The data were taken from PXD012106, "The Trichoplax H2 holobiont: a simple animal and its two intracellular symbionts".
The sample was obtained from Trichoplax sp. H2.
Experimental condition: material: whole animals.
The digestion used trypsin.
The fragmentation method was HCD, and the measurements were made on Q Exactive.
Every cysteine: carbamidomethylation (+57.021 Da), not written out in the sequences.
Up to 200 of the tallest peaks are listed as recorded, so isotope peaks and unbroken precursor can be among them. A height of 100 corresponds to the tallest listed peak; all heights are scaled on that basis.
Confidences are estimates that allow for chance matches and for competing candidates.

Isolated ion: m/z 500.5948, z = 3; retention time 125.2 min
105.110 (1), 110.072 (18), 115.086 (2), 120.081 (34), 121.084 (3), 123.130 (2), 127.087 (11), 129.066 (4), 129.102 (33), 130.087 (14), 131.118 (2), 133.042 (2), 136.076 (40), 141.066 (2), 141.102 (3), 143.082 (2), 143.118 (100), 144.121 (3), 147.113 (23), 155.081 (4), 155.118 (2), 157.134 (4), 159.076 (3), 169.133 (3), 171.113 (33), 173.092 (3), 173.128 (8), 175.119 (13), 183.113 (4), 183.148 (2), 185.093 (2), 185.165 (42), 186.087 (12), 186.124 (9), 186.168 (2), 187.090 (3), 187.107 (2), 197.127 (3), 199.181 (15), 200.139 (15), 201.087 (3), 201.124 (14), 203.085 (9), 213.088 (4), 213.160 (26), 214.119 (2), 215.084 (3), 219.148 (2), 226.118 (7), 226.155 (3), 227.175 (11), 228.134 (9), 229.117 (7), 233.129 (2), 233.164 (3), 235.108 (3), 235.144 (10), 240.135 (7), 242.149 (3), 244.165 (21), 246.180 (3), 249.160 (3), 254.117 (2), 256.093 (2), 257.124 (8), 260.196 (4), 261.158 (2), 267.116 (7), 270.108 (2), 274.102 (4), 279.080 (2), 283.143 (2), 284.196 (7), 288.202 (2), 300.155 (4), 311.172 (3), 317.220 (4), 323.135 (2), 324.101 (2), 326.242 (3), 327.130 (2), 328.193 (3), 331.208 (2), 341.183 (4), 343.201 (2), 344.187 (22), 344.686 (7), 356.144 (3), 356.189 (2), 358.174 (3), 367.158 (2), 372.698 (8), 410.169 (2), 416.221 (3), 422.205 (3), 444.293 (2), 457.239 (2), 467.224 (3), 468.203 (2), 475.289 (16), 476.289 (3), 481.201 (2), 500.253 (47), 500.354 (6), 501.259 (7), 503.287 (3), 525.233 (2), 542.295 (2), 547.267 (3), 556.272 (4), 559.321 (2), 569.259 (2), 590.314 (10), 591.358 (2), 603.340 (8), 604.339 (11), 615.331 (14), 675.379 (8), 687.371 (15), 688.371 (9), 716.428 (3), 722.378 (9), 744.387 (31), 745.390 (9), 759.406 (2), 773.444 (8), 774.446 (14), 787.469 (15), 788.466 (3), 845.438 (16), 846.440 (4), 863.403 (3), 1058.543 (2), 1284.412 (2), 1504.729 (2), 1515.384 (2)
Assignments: 129.102: y1-H2O, 130.087: y1-NH3, 143.118: a2, 144.121: a2 isotope, 147.113: y1, 171.113: b2, 201.124: y4-NH3²⁺, 246.180: y2, 256.093: internal N(+0.98)GT-H2O, 257.124: internal AAN, 270.108: internal GPN(+0.98), 274.102: internal N(+0.98)GT, 300.155: b3, 317.220: y3, 327.130: internal GPN(+0.98)G, 344.187: y7²⁺, 344.686: y7²⁺ isotope, 356.189: internal AANV, 372.698: y8²⁺, 475.289: y5, 476.289: y5 isotope, 556.272: b6, 590.314: y6, 687.371: y7, 688.371: y7 isotope, 744.387: y8, 745.390: y8 isotope, 845.438: y9, 846.440: y9 isotope, 1058.543: y11
Candidate sequences: {"GLEAANVTGPN(+0.98)GTAVK": "99%"}
Modifications: deamidation on N11 | Molecular formula: C63H106N18O24 | Intensity explained: 38% | Protein match: CSD domain-containing protein (TRIADDRAFT_64023, B3RZU4) | Observed mass: 1498.763 Da | Residues whose order the peaks leave open: G1-L2, G12-T13